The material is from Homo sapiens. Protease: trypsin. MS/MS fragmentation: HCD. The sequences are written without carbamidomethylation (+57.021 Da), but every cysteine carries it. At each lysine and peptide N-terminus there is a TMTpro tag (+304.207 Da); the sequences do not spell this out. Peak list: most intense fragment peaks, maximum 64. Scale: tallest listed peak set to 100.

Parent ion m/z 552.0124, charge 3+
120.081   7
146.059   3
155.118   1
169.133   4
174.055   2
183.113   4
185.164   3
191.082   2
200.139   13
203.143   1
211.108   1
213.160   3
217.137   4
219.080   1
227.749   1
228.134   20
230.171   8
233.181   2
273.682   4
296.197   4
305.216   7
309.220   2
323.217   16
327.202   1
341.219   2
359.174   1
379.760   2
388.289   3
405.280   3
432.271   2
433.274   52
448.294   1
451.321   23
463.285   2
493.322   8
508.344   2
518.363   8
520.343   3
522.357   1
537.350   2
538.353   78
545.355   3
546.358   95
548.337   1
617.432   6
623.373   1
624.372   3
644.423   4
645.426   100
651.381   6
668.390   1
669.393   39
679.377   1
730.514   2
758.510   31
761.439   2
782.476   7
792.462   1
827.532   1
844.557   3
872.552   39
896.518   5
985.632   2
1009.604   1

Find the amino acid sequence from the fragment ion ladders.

The precursor ion (m/z 552.0124, charge 3+) has a neutral mass of 1653.015 Da.

Stepping through the y ions from the C-terminus, beginning from water plus a proton (19.018):
y1 451.321: +432.303 = K(+304.21)
y2 538.353: +87.032 = S
y3 669.393: +131.040 = M
y4 782.476: +113.083 = L/I
y5 896.518: +114.042 = N
y6 1009.604: +113.086 = L/I
Going from the last y ion to the whole peptide (MH+): 644.42 = an unresolved gap

With a proton (1.007) as the starting point, the b ladder from the N-terminus reads:
b1 433.274: +432.267 = Q with the terminal +304.21
b2 546.358: +113.084 = L/I
b3 645.426: +99.068 = V
b4 758.510: +113.084 = L/I
b5 872.552: +114.042 = N
b6 985.632: +113.080 = L/I
How far from the last b ion to MH+ minus water? 650.38 = an unresolved gap

Match = QIVINLMSK, mass (calc.) = 1653.014 Da. Caveat: nothing in these steps tells L from I.

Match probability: 99%
Annotation: internal IV-CO = 185.164, internal IN-CO = 200.139, internal IV = 213.160, internal MS = 219.080, internal IN = 228.134, cleaved tag = 305.216, internal VIN = 327.202, internal INL = 341.219, internal NLM = 359.174, a1 = 405.280, b1 = 433.274, y1 = 451.321, a2 = 518.363, y2-H2O = 520.343, y2 = 538.353, b2 = 546.358, a3 = 617.432, b3 = 645.426, y3-H2O = 651.381, y3 = 669.393, a4 = 730.514, b4 = 758.510, y4 = 782.476, a5 = 844.557, b5 = 872.552, y5 = 896.518, b6 = 985.632, y6 = 1009.604